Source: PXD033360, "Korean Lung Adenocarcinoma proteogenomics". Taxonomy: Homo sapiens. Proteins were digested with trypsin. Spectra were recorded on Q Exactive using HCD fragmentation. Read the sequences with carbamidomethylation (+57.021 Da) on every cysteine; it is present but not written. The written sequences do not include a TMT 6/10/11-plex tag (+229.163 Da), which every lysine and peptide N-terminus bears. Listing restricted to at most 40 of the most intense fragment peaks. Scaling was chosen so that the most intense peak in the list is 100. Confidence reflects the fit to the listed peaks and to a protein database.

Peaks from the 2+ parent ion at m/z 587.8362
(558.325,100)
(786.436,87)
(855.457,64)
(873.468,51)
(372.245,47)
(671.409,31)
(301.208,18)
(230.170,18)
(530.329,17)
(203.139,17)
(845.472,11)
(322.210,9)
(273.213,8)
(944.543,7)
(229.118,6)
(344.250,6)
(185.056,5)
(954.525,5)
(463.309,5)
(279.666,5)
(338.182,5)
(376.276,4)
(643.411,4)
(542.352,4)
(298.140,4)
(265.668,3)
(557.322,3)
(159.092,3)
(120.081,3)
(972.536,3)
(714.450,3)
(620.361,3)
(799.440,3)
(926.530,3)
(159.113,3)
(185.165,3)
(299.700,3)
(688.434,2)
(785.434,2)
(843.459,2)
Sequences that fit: {"AAWIDSVLA": 0.99}
Mods: only the fixed ones; Elemental formula: C52[13C]4H88N11[15N]O15; Explained intensity: 86%; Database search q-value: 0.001; From protein: Complement factor D (CFD, P00746); Species: Homo sapiens; Neutral mass: 1173.658 Da; Termini: one end was not made by the enzyme; Order taken from the database: L8-A9
Fragment matches:
159.092 imm(W)
203.139 y(2)
229.118 int. ID
230.170 whole tag
273.213 a(1)
301.208 b(1)
344.250 a(2)
372.245 b(2)
530.329 a(3)
558.325 b(3)
643.411 a(4)
671.409 b(4)
786.436 b(5)
845.472 a(6)
855.457 b(6)-H2O
873.468 b(6)
944.543 a(7)
954.525 b(7)-H2O
972.536 b(7)